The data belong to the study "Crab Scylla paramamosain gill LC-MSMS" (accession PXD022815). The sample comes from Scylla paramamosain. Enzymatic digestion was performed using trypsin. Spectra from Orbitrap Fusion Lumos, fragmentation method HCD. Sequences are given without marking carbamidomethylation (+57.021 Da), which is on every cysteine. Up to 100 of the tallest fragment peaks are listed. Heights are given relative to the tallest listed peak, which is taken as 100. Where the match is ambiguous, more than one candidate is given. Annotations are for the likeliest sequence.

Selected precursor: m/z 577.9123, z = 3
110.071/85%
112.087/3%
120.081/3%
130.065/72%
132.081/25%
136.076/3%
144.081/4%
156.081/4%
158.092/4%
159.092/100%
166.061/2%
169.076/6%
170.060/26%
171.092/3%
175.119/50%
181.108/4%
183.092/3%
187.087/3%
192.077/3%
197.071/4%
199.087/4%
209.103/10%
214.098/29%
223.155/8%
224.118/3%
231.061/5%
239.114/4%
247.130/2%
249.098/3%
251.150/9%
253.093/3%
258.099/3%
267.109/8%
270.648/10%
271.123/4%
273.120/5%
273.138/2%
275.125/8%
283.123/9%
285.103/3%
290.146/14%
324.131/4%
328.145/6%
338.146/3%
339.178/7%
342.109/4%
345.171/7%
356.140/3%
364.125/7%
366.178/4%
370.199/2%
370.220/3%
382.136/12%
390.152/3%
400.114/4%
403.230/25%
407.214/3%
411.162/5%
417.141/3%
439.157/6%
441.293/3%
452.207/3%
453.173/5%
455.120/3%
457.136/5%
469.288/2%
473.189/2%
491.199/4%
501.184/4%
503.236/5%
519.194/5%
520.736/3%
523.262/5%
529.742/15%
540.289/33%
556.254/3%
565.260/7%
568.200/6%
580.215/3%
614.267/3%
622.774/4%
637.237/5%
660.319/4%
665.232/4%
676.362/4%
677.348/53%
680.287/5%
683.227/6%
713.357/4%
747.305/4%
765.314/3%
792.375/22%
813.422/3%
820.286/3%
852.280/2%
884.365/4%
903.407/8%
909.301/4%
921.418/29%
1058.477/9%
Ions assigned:
| m/z | ion |
|---|---|
| 175.119 | y1 |
| 290.146 | y2 |
| 403.230 | y3 |
| 540.289 | y4 |
| 270.648 | y4(2+) |
| 677.348 | y5 |
| 339.178 | y5(2+) |
| 792.375 | y6 |
| 921.418 | y7 |
| 1058.477 | y8 |
| 529.742 | y8(2+) |
| 565.260 | y9(2+) |
| 622.774 | y10(2+) |
| 680.287 | y11(2+) |
| 158.092 | y1-NH3 |
| 273.120 | y2-NH3 |
| 523.262 | y4-NH3 |
| 660.319 | y5-NH3 |
| 903.407 | y7-H2O |
| 452.207 | y7-H2O(2+) |
| 520.736 | y8-H2O(2+) |
| 556.254 | y9-H2O(2+) |
| 519.194 | b8-H2O(2+) |
| 345.171 | a2 |
| 181.108 | int. AH-CO |
| 209.103 | int. AH |
| 223.155 | int. HI-CO |
| 231.061 | int. DD |
| 239.114 | int. HE-CO |
| 247.130 | int. HH-CO |
| 249.098 | int. HE-H2O |
| 251.150 | int. HI |
| 253.093 | int. DH |
| 267.109 | int. HE |
| 275.125 | int. HH |
| 324.131 | int. DAH |
| 338.146 | int. AHE |
| 364.125 | int. HED-H2O |
| 366.178 | int. HID |
| 382.136 | int. HED |
| 390.152 | int. DHH |
| 417.141 | int. WDD |
| 439.157 | int. DDAH |
| 453.173 | int. DAHE |
| 503.236 | int. DHHI |
| 110.071 | imm H |
| 112.087 | imm R-NH3 |
| 159.092 | imm W |
Ranked matches:
- WWDDAHEDHHIDR, 99%
Modified residues: none | Precursor error: -2.0 ppm | Bonds covered: 11 of 12 | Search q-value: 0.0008 | Peptide ends: one end was not made by the enzyme